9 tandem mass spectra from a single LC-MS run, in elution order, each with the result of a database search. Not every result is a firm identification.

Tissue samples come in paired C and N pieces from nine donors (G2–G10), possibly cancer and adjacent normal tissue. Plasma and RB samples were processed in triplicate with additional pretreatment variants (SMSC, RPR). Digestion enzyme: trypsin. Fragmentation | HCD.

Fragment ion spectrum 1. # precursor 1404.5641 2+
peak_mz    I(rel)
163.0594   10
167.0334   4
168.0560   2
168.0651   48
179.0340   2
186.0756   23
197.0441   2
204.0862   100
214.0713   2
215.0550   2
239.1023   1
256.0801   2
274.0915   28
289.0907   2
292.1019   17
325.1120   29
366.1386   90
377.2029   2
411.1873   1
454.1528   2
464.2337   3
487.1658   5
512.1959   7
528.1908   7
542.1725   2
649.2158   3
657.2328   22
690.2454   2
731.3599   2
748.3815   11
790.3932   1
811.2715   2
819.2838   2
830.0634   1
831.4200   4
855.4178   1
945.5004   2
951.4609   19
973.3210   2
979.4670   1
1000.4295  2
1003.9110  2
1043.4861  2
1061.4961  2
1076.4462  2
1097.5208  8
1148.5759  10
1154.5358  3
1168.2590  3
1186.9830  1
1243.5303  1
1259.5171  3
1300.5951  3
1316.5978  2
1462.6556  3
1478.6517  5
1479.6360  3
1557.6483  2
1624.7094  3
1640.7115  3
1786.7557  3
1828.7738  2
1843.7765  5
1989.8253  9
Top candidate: GN(+2059.73)LSTEK
Chance of being right: 0.90
Intensity explained: 73%
Assigned peaks: oxonium HexNAc 204.0862, oxonium HexHexNAc 366.1386, oxonium HexNAc-2H2O 168.0651, oxonium NeuAc-H2O 274.0915, oxonium HexNAc-H2O 186.0756, oxonium HexHexNAcNeuAc 657.2328, Y1 951.4609, oxonium NeuAc 292.1019, Y0 748.3815, Y1+Fuc 1097.5208, oxonium HexHexNAcFuc 512.1959, oxonium Hex2HexNAc 528.1908, Y4 1478.6517, Y2+Fuc 1300.5951, Y5 1640.7115, y4 464.2337, Y2 1154.5358, Y3 1316.5978, y3 377.2029

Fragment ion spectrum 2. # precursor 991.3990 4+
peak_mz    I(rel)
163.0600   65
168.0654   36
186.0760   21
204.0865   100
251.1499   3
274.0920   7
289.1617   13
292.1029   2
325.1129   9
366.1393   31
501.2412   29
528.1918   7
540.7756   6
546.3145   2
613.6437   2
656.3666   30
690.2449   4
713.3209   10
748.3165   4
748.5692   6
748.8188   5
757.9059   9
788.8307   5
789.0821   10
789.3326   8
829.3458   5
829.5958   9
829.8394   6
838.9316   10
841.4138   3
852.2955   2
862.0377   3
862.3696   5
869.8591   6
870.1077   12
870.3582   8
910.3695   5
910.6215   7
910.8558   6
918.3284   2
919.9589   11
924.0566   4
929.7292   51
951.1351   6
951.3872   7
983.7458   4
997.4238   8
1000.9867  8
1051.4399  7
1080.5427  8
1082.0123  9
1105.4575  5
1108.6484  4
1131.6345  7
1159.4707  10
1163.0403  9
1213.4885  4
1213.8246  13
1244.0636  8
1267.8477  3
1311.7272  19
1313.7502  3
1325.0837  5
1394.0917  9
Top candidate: DSEAFC(+57.02)HANC(+57.02)SGPAPAAKPDPDGGR, glycosylated (about 1378 Da of glycan, composition uncertain)
Chance of being right: 0.90
Assigned peaks: oxonium HexNAc 204.0865, Y1^3 929.7292, oxonium HexNAc-2H2O 168.0654, oxonium HexHexNAc 366.1393, y5 501.2412, oxonium HexNAc-H2O 186.0760, y3 289.1617, Y5^4 13C 870.1077, Y3^4 13C 789.0821, y7 713.3209, Y5^3 1159.4707, Y1^2 1394.0917, Y4^4 13C 829.5958, Y5^4 13C2 870.3582, Y3^4 13C2 789.3326, y11 1080.5427, Y2^3 997.4238, oxonium Hex2HexNAc 528.1918, Y3^3 1051.4399, Y5^4 869.8591, Y4^4 13C2 829.8394, Y2^4 13C 748.5692, y11^2 540.7756, Y2^4 13C2 748.8188, Y3^4 788.8307, Y4^3 1105.4575, Y0^3 13C 862.3696, Y4^4 829.3458, Y2^4 748.3165, Y0^3 862.0377, y8 841.4138

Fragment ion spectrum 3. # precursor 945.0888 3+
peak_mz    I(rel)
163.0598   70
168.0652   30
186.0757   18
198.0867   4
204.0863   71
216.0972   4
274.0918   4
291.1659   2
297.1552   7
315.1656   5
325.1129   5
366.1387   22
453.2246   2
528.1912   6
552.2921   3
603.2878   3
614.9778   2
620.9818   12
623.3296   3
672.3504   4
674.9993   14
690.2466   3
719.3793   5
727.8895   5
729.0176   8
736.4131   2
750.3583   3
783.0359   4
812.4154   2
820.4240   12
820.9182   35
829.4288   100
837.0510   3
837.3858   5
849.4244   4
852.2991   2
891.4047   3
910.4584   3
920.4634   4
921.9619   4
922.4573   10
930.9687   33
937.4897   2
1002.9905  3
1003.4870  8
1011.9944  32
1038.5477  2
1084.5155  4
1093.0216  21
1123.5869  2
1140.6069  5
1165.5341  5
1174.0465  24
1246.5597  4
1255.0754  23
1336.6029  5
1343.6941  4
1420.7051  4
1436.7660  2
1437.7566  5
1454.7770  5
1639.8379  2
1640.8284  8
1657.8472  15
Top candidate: QSVPAHFVALN(+1378.48)GSK
Chance of being right: 0.90
Intensity explained: 65%
Assigned peaks: Y1^2 829.4288, oxonium HexNAc 204.0863, Y2^2 930.9687, Y3^2 1011.9944, oxonium HexNAc-2H2O 168.0652, Y5^2 1174.0465, oxonium HexHexNAc 366.1387, Y4^2 1093.0216, oxonium HexNAc-H2O 186.0757, Y1 1657.8472, Y3^3 674.9993, Y2^3 620.9818, Y4^3 729.0176, b3-18 297.1552, oxonium Hex2HexNAc 528.1912, Y0^2 727.8895, Y0 1454.7770, y11 1140.6069, b3 315.1656, b2 216.0972, b2-18 198.0867, b8-17 849.4244, Y5^3 783.0359, b9-17 920.4634, internal-PAHFVA 623.3296, b7-17 750.3583, internal-PAHFV 552.2921, b6-17 603.2878, y3 291.1659, y11-17 1123.5869, internal-PAHF 453.2246, b9 937.4897

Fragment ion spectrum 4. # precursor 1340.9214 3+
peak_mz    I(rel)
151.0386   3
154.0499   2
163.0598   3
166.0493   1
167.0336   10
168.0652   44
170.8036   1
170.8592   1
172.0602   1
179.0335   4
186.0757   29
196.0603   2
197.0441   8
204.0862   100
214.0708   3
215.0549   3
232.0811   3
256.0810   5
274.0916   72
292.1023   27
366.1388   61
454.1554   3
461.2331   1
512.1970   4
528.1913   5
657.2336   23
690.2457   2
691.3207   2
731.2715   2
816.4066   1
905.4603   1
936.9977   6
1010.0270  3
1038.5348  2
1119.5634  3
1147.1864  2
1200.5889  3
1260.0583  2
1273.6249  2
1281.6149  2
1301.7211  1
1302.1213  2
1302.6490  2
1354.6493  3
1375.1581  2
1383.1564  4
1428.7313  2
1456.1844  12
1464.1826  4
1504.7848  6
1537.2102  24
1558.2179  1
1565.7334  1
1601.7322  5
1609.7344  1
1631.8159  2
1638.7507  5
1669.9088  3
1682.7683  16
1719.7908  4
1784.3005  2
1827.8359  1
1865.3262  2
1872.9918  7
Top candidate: KIPAIN(+2350.83)QTITEANEK
Chance of being right: 0.90
Intensity explained: 71%
Assigned peaks: oxonium HexNAc 204.0862, oxonium NeuAc-H2O 274.0916, oxonium HexHexNAc 366.1388, oxonium HexNAc-2H2O 168.0652, oxonium HexNAc-H2O 186.0757, oxonium NeuAc 292.1023, oxonium HexHexNAcNeuAc 657.2336, Y1 1872.9918, Y1^2 936.9977, oxonium Hex2HexNAc 528.1913, oxonium HexHexNAcFuc 512.1970, Y1+Fuc^2 1010.0270, Y0 1669.9088, Y4^2 1200.5889, Y3^2 1119.5634, Y5^2 1281.6149, Y2^2 1038.5348, y13 1428.7313, y6 691.3207, y4 461.2331, y8 905.4603

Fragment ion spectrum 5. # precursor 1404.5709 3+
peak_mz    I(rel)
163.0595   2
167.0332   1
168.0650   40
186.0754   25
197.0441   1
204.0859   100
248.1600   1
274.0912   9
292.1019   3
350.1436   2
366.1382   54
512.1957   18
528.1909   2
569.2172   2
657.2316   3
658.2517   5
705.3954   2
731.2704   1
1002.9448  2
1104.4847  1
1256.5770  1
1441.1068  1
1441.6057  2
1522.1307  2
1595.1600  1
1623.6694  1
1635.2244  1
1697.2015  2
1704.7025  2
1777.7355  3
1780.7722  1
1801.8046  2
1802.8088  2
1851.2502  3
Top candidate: TAVNC(+57.02)SSDFDAC(+57.02)LITK, glycosylated (about 2409 Da of glycan, composition uncertain), taking the precursor as the M+1 isotope peak
Chance of being right: 0.90
Assigned peaks: oxonium HexNAc 204.0859, oxonium HexHexNAc 366.1382, oxonium HexNAc-2H2O 168.0650, oxonium HexNAc-H2O 186.0754, oxonium HexHexNAcFuc 512.1957, oxonium NeuAc-H2O 274.0912, oxonium NeuAc 292.1019, oxonium HexHexNAcNeuAc 657.2316, Y0 13C 1802.8088, oxonium Hex2HexNAc 528.1909, Y1^2 1002.9448, Y0 1801.8046, y6 705.3954, Y2^2 1104.4847, y2 248.1600, y11 1256.5770

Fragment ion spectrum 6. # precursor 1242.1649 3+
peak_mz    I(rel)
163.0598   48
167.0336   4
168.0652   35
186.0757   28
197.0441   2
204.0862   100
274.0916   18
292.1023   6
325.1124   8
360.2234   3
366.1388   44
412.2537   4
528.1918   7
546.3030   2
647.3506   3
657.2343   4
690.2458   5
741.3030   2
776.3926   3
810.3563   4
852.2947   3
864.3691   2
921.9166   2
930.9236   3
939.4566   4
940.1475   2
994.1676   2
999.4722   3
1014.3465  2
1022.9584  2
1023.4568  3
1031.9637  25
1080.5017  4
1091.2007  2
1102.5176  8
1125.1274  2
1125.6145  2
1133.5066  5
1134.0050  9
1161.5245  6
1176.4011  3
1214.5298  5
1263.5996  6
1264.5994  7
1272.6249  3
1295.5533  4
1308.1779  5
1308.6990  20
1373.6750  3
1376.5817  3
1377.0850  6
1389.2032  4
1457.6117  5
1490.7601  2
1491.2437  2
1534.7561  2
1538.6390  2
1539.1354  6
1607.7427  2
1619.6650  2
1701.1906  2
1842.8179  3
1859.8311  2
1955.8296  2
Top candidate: QDNETGIYYETWNVK, glycosylated (about 1865 Da of glycan, composition uncertain)
Chance of being right: 0.90
Assigned peaks: oxonium HexNAc 204.0862, oxonium HexHexNAc 366.1388, oxonium HexNAc-2H2O 168.0652, oxonium HexNAc-H2O 186.0757, Y1^2 1031.9637, Y2^2 13C 1134.0050, y8 1102.5176, oxonium Hex2HexNAc 528.1918, Y5^2 13C 1377.0850, Y2^2 1133.5066, Y3^2 1214.5298, Y4^2 1295.5533, y7 939.4566, y5 647.3506, y10 1272.6249, Y5^2 1376.5817, y3 360.2234, y11 1373.6750, y6 776.3926, y4 546.3030, Y0 1859.8311, b7-17 741.3030

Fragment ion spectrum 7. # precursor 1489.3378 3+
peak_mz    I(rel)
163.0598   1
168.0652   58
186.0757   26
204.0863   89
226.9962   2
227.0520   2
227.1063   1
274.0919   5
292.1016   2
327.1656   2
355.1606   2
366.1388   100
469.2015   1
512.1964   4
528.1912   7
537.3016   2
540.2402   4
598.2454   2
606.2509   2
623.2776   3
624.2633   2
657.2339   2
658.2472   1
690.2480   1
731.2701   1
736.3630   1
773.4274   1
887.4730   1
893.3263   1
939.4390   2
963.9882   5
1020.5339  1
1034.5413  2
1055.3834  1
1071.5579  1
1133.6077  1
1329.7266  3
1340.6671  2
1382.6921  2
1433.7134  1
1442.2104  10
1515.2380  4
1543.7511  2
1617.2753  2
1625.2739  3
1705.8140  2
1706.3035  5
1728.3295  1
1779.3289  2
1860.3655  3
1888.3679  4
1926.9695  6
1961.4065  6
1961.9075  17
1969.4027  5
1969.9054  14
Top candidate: unidentified

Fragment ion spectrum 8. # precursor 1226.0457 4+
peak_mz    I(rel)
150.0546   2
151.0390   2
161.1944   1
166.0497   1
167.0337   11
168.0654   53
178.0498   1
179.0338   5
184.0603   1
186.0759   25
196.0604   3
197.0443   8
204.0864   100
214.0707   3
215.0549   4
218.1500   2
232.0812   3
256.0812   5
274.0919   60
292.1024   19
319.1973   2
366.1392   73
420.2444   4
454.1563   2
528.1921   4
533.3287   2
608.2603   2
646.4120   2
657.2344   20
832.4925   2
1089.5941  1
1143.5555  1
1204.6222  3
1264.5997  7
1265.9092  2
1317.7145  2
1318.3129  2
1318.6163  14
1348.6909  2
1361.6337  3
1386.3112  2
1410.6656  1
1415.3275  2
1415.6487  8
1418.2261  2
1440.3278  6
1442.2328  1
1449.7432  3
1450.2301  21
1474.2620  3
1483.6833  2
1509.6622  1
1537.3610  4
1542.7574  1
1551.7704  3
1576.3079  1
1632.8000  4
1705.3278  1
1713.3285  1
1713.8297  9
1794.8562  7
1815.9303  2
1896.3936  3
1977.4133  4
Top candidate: M(+15.99)VSHHN(+2204.77)LTTGATLINEQWLLTTAK at M+1
Chance of being right: 0.90
Intensity explained: 70%
Assigned peaks: oxonium HexNAc 204.0864, oxonium HexHexNAc 366.1392, oxonium NeuAc-H2O 274.0919, oxonium HexNAc-2H2O 168.0654, oxonium HexNAc-H2O 186.0759, oxonium HexHexNAcNeuAc 657.2344, oxonium NeuAc 292.1024, Y4^2 13C 1713.8297, y4 420.2444, oxonium Hex2HexNAc 528.1921, Y1^2 1449.7432, y5 533.3287, y6 646.4120, y3 319.1973, y2 218.1500, b5 608.2603, y7 832.4925, y9 1089.5941, Y4^2 1713.3285

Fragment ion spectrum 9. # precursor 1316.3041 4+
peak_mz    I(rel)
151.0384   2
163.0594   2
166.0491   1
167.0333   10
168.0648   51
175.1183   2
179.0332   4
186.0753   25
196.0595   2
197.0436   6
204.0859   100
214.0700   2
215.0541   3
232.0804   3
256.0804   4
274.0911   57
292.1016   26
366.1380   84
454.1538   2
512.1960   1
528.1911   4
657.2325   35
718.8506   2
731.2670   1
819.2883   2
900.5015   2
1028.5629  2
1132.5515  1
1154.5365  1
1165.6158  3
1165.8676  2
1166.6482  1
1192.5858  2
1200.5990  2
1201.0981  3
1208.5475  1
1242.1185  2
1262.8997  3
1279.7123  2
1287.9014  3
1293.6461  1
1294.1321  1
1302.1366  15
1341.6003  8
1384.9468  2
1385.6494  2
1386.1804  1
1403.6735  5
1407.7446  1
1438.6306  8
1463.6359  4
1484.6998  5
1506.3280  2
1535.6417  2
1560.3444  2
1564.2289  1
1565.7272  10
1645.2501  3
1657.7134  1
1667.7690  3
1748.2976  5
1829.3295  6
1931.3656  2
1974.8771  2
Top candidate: FNLTETSEAEIHQSFQHLLR carrying about 2862 Da of N-glycan of unsettled composition
Chance of being right: 0.90
Assigned peaks: oxonium HexNAc 204.0859, oxonium HexHexNAc 366.1380, oxonium NeuAc-H2O 274.0911, oxonium HexNAc-2H2O 168.0648, oxonium HexHexNAcNeuAc 657.2325, oxonium NeuAc 292.1016, oxonium HexNAc-H2O 186.0753, Y1^2 1302.1366, Y4^2 1565.7272, Y3^2 1484.6998, Y2^2 1403.6735, oxonium Hex2HexNAc 528.1911, Y0^2 13C 1201.0981, y9 1165.6158, y8 1028.5629, y1 175.1183, y7 900.5015, Y0^2 1200.5990, y11 1407.7446, oxonium HexHexNAcFuc 512.1960